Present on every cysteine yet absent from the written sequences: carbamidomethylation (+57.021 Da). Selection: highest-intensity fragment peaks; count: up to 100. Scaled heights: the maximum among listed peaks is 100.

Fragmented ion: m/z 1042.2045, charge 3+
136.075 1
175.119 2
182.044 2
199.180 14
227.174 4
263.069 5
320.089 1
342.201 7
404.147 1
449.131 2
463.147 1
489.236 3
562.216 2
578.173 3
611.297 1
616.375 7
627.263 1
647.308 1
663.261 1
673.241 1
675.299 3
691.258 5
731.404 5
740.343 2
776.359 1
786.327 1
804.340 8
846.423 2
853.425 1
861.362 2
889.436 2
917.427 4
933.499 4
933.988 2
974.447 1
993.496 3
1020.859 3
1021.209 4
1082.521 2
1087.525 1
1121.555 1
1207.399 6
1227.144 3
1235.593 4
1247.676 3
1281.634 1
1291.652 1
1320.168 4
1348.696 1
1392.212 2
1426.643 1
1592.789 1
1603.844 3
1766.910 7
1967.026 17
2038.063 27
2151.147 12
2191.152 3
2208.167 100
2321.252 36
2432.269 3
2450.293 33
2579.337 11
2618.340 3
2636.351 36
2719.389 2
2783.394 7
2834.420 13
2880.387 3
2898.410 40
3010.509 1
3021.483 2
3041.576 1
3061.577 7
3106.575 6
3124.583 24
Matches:
  LIDM(+15.99)GEEIGLATVYRVLNQFDDAGIVTR	0.99
Modified residues: oxidation on M4; Formula: C137H222N36O45S; Precursor error: +0.2 ppm; Matched intensity: 87%; Bond coverage: 20 of 27; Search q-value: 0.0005; From protein: Ferric uptake regulation protein (fur, P0A9B1); Protein positions: 43-70; Protein's organism: Escherichia coli; Neutral mass: 3123.592 Da; Order not fixed by the main ion series: R15-L17, A23-T27
Fragment annotation:
175.119,y1
616.375,y6
731.404,y7
846.423,y8
993.496,y9
1121.555,y10
1235.593,y11
1603.844,y14
1766.910,y15
933.499,y16^2
1967.026,y17
2038.063,y18
2151.147,y19
2208.167,y20
2321.252,y21
2450.293,y22
2579.337,y23
2636.351,y24
2783.394,y25
1392.212,y25^2
2898.410,y26
227.174,b2
342.201,b3
489.236,b4
675.299,b6
804.340,b7
917.427,b8
974.447,b9
1087.525,b10
2191.152,y20-17
2432.269,y22-18
2618.340,y24-18
2719.389,y25-64
2834.420,y26-64
2880.387,y26-18
611.297,b6-64
740.343,b7-64
786.327,b7-18
853.425,b8-64
1281.634,b23-18^2
199.180,a2
647.308,a6
889.436,a8
3124.583,prec
263.069,int(DM(+15.99))
320.089,int(DM(+15.99)G)
449.131,int(DM(+15.99)GE)
463.147,int(M(+15.99)GEE)
136.075,imm. Y

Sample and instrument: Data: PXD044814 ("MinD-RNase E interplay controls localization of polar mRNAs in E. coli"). Derived from Escherichia coli. Experimental condition: strain: chi1488 (minicell-producing); material: minicells (cell poles); extract: anti-GFP pull-down of MS2-GFP-bound RNA, on-bead tryptic digest. The digesting enzyme was trypsin. Spectrometer: Q Exactive Plus. Fragments with a clear isotope pattern were recalculated as singly charged ions.